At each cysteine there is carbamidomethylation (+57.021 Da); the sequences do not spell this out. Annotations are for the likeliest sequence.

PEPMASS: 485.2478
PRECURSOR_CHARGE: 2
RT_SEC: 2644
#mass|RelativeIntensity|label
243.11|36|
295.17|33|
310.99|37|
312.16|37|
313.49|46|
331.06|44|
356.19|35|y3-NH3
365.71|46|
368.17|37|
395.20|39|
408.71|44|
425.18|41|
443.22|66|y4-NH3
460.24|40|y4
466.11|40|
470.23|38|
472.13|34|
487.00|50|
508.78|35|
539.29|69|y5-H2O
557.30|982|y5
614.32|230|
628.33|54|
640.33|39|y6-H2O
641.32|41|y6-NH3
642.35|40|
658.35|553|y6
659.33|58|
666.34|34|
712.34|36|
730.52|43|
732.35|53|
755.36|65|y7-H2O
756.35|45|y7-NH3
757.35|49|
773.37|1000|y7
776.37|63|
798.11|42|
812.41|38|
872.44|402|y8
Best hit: PVDTPSPTR
Confidence: 0.99
Formula: C41H68N12O15 | Calculated mass: 968.4927 Da | Intensity explained: 71% | Backbone bonds with an ion: 5 of 8 | Peptide ends: one end was not made by the enzyme

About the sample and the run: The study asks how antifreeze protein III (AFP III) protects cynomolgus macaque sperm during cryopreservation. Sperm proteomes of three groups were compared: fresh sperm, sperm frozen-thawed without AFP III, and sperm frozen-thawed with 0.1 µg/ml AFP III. Conditions of this sample: organism: Macaca fascicularis; material: sperm. Digestion enzyme: trypsin. Tandem mass spectra were obtained on timsTOF Pro.